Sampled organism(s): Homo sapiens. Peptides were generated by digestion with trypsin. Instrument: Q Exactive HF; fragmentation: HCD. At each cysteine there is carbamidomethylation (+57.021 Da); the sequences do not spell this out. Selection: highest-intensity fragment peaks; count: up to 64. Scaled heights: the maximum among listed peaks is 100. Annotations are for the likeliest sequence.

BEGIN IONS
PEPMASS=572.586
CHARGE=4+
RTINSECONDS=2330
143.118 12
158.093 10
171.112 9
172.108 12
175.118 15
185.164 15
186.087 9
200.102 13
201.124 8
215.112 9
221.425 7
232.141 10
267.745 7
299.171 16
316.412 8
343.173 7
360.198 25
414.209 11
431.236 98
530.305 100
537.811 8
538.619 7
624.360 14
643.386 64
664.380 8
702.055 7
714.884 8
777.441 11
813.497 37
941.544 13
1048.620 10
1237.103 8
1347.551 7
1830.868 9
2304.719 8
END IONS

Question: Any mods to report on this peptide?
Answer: Nope.

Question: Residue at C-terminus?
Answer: R = arginine.

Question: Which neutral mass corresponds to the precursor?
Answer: Neutral mass = 4 × (m/z − 1.00728) = 2286.315 Da.

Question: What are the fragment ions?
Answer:
y1+ +R 175.118
y2+ +G 232.141
y3+ +Q 360.198
y4+ +A 431.236
y5+ +V 530.305
y6+ +L 643.386
y8+ +GL 813.497
y9+ +Q 941.544
b6+ 664.380
b10+ 1048.620
b12++ +QA 624.360
y1-NH3+ 158.093
y2-NH3+ 215.112
y3-NH3+ 343.173
y4-NH3+ 414.209
a2+ 201.124
internal-AV-CO 143.118
internal-AV 171.112
internal-QA-CO 172.108
internal-QG 186.087
internal-QA 200.102
internal-QAV 299.171

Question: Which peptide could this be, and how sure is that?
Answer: LDAHKVLSALQAVQGLLVAQGR - near certain

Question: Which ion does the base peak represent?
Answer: m/z 530.305 = y5+; the last 5 residues (VAQGR), charge 1+.